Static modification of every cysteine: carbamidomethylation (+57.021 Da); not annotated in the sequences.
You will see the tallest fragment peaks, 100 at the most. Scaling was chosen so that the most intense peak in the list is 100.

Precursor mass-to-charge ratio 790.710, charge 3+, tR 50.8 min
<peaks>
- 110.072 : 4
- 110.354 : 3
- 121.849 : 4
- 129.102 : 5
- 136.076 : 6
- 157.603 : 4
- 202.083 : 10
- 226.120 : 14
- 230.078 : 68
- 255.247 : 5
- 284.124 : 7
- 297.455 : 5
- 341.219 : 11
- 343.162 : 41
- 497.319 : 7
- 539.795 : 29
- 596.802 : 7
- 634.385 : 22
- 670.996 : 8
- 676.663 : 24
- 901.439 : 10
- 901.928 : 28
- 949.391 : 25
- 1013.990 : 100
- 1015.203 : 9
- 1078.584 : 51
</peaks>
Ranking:
1. NDIPQSTEQYDPFAEHRPPK at M+1 (good)
Calculated monoisotopic mass: 2368.1084 Da | Matched intensity: 74% | Observed mass: 2369.108 Da (M+1 peak)
Peak labels:
* 110.07 = immonium H
* 129.10 = y(1)-H2O
* 136.08 = immonium Y
* 202.08 = a(2)
* 226.12 = internal-PQ
* 230.08 = b(2)
* 341.22 = y(3)
* 343.16 = b(3)
* 497.32 = y(4)
* 539.80 = y(9) 2+
* 634.39 = y(5)
* 901.44 = y(15) 2+
* 1013.99 = y(17) 2+
* 1078.58 = y(9)

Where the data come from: Species: Homo sapiens. The peptide ions were fragmented by HCD.